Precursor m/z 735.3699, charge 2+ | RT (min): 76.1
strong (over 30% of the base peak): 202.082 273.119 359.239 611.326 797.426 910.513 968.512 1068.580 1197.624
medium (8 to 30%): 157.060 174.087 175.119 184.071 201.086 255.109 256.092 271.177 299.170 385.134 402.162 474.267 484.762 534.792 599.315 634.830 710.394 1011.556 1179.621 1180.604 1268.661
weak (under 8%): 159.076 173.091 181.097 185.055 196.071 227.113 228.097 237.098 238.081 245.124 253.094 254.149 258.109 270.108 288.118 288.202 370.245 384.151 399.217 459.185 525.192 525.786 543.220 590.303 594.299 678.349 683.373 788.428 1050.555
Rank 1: NSAEGTLSVHDALR [99%]
Chemical formula: C60H100N20O23; Precursor error: -1.2 ppm; Bonds covered: 13 of 13; Protein match: Probable glyceraldehyde-3-phosphate dehydrogenase (PA2323, Q9I1F5); Position in protein: 490-503
Peaks accounted for: 1068.580 [y10], 797.426 [y7], 202.082 [b2], 1197.624 [y11], 910.513 [y8], 611.326 [y5], 359.239 [y3], 273.119 [b3], 710.394 [y6], 474.267 [y4], 1011.556 [y9], 174.087 [a2], 1268.661 [y12], 175.119 [y1], 1179.621 [y11-H2O], 271.177 [y2-NH3], 255.109 [b3-H2O], 402.162 [b4], 634.830 [y12++], 256.092 [b3-NH3], 599.315 [y11++], 201.086 [int(AE)], 184.071 [b2-H2O], 1180.604 [y11-NH3], 385.134 [b4-NH3], 534.792 [y10++], 678.349 [y13++], 288.118 [int(SAE)], 525.786 [y10-H2O++], 384.151 [b4-H2O], 270.108 [int(SAE-H2O)], 399.217 [y7++], 288.202 [y2], 185.055 [b2-NH3], 159.076 [int(SA)], 258.109 [int(AEG)], 253.094 [int(HD)], 594.299 [y5-NH3], 459.185 [b5], 245.124 [a3], 173.091 [int(AE-CO)]

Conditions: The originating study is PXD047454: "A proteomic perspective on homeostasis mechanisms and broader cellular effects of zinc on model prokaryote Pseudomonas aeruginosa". The sample analysed here came from Pseudomonas aeruginosa PAO1. Conditions of this sample: material: cells; medium: M9 minimal medium; time: 16 h (mid-log phase). Digestion: trypsin. Spectrometer: Q Exactive.